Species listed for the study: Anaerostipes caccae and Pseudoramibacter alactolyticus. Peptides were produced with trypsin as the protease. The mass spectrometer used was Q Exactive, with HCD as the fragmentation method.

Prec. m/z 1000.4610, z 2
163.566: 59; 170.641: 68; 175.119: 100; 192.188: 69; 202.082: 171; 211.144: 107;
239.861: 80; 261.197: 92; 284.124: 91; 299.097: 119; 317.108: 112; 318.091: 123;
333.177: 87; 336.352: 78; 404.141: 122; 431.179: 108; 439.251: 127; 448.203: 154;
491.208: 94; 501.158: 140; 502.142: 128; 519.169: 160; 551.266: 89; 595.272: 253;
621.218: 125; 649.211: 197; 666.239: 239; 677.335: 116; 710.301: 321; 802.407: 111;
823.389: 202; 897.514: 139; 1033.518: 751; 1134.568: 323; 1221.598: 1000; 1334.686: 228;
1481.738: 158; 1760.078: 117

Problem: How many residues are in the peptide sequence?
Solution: Number of residues: 18.

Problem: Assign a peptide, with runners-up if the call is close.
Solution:
1. NSDSDFISTPILDFDADK, probability 99%

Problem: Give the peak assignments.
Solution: 333.177 is y3, 448.203 is y4, 595.272 is y5, 710.301 is y6, 823.389 is y7, 1033.518 is y9, 1134.568 is y10, 1221.598 is y11, 1334.686 is y12, 1481.738 is y13, 202.082 is b2, 317.108 is b3, 404.141 is b4, 519.169 is b5, 666.239 is b6, 431.179 is y4-NH3, 299.097 is b3-H2O, 501.158 is b5-H2O, 502.142 is b5-NH3, 649.211 is b6-NH3, 211.144 is int(PI), 318.091 is int(DSD), 439.251 is int(PILD)

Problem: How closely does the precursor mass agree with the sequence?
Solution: The calculated m/z comes out at 1000.4602, for an error of +0.8 ppm.

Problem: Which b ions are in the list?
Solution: b2, b3, b4, b5 and b6.